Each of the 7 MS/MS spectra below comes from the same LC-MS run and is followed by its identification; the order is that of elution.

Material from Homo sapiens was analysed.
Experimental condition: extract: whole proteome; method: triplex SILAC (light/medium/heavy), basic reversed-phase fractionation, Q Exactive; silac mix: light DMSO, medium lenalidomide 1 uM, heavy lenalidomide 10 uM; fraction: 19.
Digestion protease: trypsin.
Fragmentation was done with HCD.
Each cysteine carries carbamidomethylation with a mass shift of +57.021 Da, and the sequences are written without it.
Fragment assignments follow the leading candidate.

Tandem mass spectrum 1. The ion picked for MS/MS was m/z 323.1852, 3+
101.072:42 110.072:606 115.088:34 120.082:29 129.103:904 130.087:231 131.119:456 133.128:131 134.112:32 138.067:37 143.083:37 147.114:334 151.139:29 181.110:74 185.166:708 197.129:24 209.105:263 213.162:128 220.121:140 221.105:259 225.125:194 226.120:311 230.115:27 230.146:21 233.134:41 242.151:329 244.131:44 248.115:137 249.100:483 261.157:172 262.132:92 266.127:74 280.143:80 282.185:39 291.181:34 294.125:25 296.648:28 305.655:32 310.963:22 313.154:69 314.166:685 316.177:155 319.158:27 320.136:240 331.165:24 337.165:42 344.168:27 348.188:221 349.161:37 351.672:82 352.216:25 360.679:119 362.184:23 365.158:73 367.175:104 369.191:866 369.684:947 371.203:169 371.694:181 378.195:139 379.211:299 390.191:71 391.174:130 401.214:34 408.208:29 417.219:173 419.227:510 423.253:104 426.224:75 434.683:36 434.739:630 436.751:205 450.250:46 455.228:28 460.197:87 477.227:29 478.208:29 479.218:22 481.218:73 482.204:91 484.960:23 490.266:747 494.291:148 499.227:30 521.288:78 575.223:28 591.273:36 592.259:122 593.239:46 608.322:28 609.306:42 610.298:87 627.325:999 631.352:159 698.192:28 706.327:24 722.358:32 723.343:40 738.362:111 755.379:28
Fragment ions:
147.114 → y1 +K
261.157 → y2 +N
348.188 → y3 +S
419.227 → y4 +A
490.266 → y5 +A
627.325 → y6 +H
314.166 → y6 2+
755.379 → y7 +Q
378.195 → y7 2+
434.739 → y8 2+ +L
213.162 → b2 +VL
129.103 → y1-H2O
130.087 → y1-NH3
244.131 → y2-NH3
331.165 → y3-NH3
401.214 → y4-H2O
610.298 → y6-NH3
305.655 → y6-NH3 2+
738.362 → y7-NH3
369.191 → y7-H2O 2+
369.684 → y7-NH3 2+
426.224 → y8-NH3 2+
185.166 → a2
115.088 → internal AA-CO
143.083 → internal AA
181.110 → internal HA-CO
209.105 → internal HA
230.115 → internal AAS
242.151 → internal LQ
266.127 → internal QH
280.143 → internal HAA
337.165 → internal QHA
367.175 → internal HAAS
379.211 → internal LQH
450.250 → internal LQHA
101.072 → imm Q
110.072 → imm H
Peptide call: VLQHAASNK, 0.99
Mods: none
Cleavages seen: 8 of 8

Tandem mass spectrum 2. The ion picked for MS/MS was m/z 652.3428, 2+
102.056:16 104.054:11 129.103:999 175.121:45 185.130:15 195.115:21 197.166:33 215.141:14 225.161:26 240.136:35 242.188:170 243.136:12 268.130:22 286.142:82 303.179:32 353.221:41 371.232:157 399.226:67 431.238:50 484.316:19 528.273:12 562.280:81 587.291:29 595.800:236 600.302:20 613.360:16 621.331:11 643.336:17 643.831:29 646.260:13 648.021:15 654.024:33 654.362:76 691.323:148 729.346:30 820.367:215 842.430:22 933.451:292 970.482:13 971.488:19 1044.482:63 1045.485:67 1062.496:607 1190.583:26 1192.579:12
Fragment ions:
175.121 → y1 +R
303.179 → y2 +Q
431.238 → y3 +Q
562.280 → y4 +M
691.323 → y5 +E
820.367 → y6 +E
933.451 → y7 +L
1062.496 → y8 +E
1190.583 → y9 +K
595.800 → y9 2+
242.188 → b2 +IK
371.232 → b3 +E
484.316 → b4 +L
613.360 → b5 +E
1044.482 → y8-H2O
587.291 → y9-NH3 2+
225.161 → b2-NH3
353.221 → b3-H2O
643.336 → precursor-H2O 2+
643.831 → precursor-NH3 2+
215.141 → internal EL-CO
243.136 → internal EL
102.056 → imm E
104.054 → imm M
1045.485 → y8-H2O M+1
Peptide call: IKELEEMQQR, 0.99
Mods: none
Cleavages seen: 9 of 9

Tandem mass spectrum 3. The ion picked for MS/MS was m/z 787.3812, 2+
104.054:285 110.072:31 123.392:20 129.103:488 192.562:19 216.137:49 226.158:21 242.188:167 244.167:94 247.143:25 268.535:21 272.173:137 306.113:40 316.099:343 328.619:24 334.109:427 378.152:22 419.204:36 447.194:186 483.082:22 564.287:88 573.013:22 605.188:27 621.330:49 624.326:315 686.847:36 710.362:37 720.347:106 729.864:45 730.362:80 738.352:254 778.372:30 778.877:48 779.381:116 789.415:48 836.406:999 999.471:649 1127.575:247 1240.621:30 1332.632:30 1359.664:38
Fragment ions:
272.173 → y2 +PR
624.326 → y5 +SHQ
836.406 → y7 +PD
999.471 → y8 +Y
1127.575 → y9 +K
564.287 → y9 2+
729.864 → y12 2+ +SML
334.109 → b3 +DSM
447.194 → b4 +L
738.352 → b6 +KY
316.099 → b3-H2O
720.347 → b6-H2O
306.113 → a3
710.362 → a6
778.372 → precursor-H2O 2+
242.188 → internal LK
104.054 → imm M
110.072 → imm H
730.362 → y12 2+ M+1
778.877 → precursor-H2O 2+ M+1
Peptide call: DSMLKYPDSHQPR, 0.99
Mods: none
Cleavages seen: 7 of 12

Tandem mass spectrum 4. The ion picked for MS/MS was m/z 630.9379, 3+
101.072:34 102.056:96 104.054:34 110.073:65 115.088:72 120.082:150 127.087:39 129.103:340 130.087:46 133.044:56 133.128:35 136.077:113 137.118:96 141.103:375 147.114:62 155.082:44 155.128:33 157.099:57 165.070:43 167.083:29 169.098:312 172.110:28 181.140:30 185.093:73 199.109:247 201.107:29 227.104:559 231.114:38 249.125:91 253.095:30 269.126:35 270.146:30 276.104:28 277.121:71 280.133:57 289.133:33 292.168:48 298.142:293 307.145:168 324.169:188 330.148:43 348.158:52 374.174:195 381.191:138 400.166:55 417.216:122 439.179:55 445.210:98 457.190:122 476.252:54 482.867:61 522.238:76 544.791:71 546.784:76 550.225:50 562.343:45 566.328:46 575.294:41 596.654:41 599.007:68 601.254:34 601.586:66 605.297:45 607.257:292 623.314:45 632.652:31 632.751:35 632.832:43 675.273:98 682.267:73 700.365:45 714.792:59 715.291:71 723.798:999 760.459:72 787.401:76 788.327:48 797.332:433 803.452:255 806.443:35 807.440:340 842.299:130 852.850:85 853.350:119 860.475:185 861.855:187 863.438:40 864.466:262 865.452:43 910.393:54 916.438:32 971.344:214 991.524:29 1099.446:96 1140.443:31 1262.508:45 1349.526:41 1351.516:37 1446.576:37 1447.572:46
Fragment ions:
147.114 → y1 +K
307.145 → y2 +C
522.238 → y4 +SQ
682.267 → y5 +C
842.299 → y6 +C
971.344 → y7 +E
1099.446 → y8 +K
550.225 → y8 2+
1262.508 → y9 +Y
1349.526 → y10 +S
675.273 → y10 2+
1446.576 → y11 +P
723.798 → y11 2+
797.332 → y12 2+ +F
861.855 → y13 2+ +E
910.393 → y14 2+ +P
607.257 → y14 3+
169.098 → b2 +AP
298.142 → b3 +E
445.210 → b4 +F
129.103 → y1-H2O
130.087 → y1-NH3
289.133 → y2-H2O
714.792 → y11-H2O 2+
715.291 → y11-NH3 2+
788.327 → y12-H2O 2+
852.850 → y13-H2O 2+
853.350 → y13-NH3 2+
280.133 → b3-H2O
141.103 → a2
270.146 → a3
417.216 → a4
157.099 → internal PS-CO
167.083 → internal PS-H2O
185.093 → internal PS
199.109 → internal PE-CO
227.104 → internal PE
249.125 → internal EF-CO
277.121 → internal EF
292.168 → internal YK
330.148 → internal PSY-H2O
348.158 → internal PSY
374.174 → internal PEF
476.252 → internal PSYK
605.297 → internal PSYKE
101.072 → imm Q
102.056 → imm E
120.082 → imm F
133.044 → imm C(cam)
136.077 → imm Y
1447.572 → y11 M+1
Peptide call: APEFPSYKECCSQCK, 0.99
Mods: only the fixed ones
Cleavages seen: 13 of 14

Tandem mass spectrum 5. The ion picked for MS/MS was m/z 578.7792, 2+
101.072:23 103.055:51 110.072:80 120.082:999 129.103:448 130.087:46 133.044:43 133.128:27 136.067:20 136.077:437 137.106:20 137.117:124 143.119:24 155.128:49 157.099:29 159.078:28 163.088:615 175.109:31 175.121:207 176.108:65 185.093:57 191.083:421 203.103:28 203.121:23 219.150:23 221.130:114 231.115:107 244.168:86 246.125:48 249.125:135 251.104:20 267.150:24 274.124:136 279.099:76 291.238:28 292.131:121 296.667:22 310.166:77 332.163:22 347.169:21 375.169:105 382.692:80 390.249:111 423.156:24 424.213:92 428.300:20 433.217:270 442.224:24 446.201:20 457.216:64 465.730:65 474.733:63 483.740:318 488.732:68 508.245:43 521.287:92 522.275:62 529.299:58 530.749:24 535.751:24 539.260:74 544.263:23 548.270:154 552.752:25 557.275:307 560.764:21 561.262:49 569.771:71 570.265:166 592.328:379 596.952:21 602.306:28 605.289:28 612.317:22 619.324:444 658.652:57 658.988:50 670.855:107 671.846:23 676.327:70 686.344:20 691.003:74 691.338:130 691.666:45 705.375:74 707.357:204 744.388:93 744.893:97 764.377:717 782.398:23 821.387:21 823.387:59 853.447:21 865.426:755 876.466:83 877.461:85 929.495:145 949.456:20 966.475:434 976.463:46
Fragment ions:
175.121 → y1 +R
390.249 → y3 +SK
521.287 → y4 +M
592.328 → y5 +A
296.667 → y5 2+
707.357 → y6 +D
764.377 → y7 +G
382.692 → y7 2+
865.426 → y8 +T
433.217 → y8 2+
966.475 → y9 +T
483.740 → y9 2+
191.083 → b1 +[Carbamyl]-F
292.131 → b2 +T
424.213 → y8-H2O 2+
949.456 → y9-NH3
474.733 → y9-H2O 2+
274.124 → b2-H2O
375.169 → b3-H2O
163.088 → a1
569.771 → precursor-H2O 2+
570.265 → precursor-NH3 2+
159.078 → internal TG
175.109 → internal TT-CO
185.093 → internal TT-H2O
203.103 → internal TT
120.082 → imm F
Peptide call: [Carbamyl]-FTTGDAMSKR, 0.99
Mods: carbamylation on the N-terminus
Cleavages seen: 8 of 9
Probably co-isolated: YDSGIPPYSR [z=2] - b2 279.099, b4 423.156, y4 522.275, y5 619.324, y8 876.466

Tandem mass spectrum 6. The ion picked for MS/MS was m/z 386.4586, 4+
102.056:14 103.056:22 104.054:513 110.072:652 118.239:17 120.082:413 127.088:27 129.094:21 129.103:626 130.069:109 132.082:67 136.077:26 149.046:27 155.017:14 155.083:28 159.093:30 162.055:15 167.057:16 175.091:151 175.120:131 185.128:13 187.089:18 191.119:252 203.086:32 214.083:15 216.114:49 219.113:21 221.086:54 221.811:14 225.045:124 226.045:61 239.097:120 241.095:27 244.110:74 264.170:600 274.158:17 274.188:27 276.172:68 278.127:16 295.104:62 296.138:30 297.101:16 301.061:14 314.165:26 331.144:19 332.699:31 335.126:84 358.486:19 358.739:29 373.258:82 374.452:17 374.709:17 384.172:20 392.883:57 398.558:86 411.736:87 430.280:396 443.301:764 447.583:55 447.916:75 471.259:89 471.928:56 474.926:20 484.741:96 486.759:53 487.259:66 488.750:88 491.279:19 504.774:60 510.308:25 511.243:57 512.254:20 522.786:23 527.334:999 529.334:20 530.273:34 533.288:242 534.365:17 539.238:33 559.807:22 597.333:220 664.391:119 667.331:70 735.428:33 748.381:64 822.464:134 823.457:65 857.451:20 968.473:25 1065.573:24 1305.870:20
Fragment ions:
175.120 → y1 +R
274.188 → y2 +V
373.258 → y3 +V
430.280 → y4 +G
527.334 → y5 +P
264.170 → y5 2+
664.391 → y6 +H
332.699 → y6 2+
735.428 → y7 +A
822.464 → y8 +S
411.736 → y8 2+
504.774 → y9 2+ +W
1065.573 → y10 +G
533.288 → y10 2+
597.333 → y11 2+ +K
398.558 → y11 3+
447.583 → y12 3+ +F
471.259 → y13 3+ +A
203.086 → b2 +MA
510.308 → y5-NH3
175.091 → a2
127.088 → internal PG-CO
155.083 → internal PG
191.119 → internal AF-CO
216.114 → internal GW-CO
219.113 → internal AF
244.110 → internal GW
276.172 → internal FK
278.127 → internal SAH-H2O
296.138 → internal SAH
331.144 → internal GWS
104.054 → imm M
110.072 → imm H
120.082 → imm F
159.093 → imm W
447.916 → y12 3+ M+1
Peptide call: MAFKGWSAHPGVVR, 0.99
Mods: none
Cleavages seen: 13 of 13

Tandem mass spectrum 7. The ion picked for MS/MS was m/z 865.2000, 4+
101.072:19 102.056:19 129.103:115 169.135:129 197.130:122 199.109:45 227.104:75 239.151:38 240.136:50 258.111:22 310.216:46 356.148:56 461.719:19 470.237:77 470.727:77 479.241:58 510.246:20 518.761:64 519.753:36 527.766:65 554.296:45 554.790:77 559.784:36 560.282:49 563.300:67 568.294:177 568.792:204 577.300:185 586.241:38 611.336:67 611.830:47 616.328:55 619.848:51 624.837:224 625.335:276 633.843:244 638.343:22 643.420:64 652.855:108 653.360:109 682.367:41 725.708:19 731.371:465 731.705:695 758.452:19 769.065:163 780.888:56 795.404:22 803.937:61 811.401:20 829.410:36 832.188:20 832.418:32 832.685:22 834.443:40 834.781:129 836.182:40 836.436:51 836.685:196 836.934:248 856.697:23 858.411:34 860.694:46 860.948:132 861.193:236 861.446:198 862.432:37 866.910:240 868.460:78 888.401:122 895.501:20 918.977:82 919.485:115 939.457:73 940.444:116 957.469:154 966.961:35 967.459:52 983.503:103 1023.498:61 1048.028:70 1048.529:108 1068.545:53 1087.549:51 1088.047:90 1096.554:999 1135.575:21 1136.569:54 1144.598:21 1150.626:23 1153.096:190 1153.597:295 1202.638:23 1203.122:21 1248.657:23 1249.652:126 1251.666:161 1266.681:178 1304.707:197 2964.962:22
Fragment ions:
643.420 → y6
758.452 → y7 +D
895.501 → y8 +H
1150.626 → y11 +PSA
1304.707 → y13 +PG
652.855 → y13 2+
803.937 → y16 2+ +SSK
868.460 → y17 2+ +E
918.977 → y18 2+ +T
983.503 → y19 2+ +E
1048.028 → y20 2+ +E
1096.554 → y21 2+ +P
731.371 → y21 3+
1153.096 → y22 2+ +L
769.065 → y22 3+
1202.638 → y23 2+ +V
834.443 → y24 3+ +P
829.410 → b7
957.469 → b8 +Q
479.241 → b8 2+
527.766 → b9 2+ +P
1153.597 → b10 +V
577.300 → b10 2+
1266.681 → b11 +L
633.843 → b11 2+
682.367 → b12 2+ +P
129.103 → y1-H2O
1087.549 → y21-H2O 2+
1088.047 → y21-NH3 2+
239.151 → b2-H2O
240.136 → b2-NH3
554.296 → b5-NH3
939.457 → b8-H2O
940.444 → b8-NH3
470.237 → b8-H2O 2+
470.727 → b8-NH3 2+
518.761 → b9-H2O 2+
1135.575 → b10-H2O
1136.569 → b10-NH3
568.294 → b10-H2O 2+
568.792 → b10-NH3 2+
1248.657 → b11-H2O
1249.652 → b11-NH3
624.837 → b11-H2O 2+
625.335 → b11-NH3 2+
1068.545 → b19-H2O 2+
101.072 → a1
860.694 → precursor-H2O 4+
860.948 → precursor-NH3 4+
169.135 → internal PV-CO
197.130 → internal PV
199.109 → internal PE-CO
227.104 → internal PE
258.111 → internal EQ
310.216 → internal PVL
356.148 → internal PEE
586.241 → internal PEETE
102.056 → imm E
653.360 → y13 2+ M+1
731.705 → y21 3+ M+1
861.193 → precursor-NH3 4+ M+1
861.446 → precursor-NH3 4+ M+2
919.485 → y18 2+ M+1
1048.529 → y20 2+ M+1
Peptide call: QKKEGEEQPVLPEETESSKPGPSAHDLAAQLK, 0.90
Mods: none
Cleavages seen: 15 of 31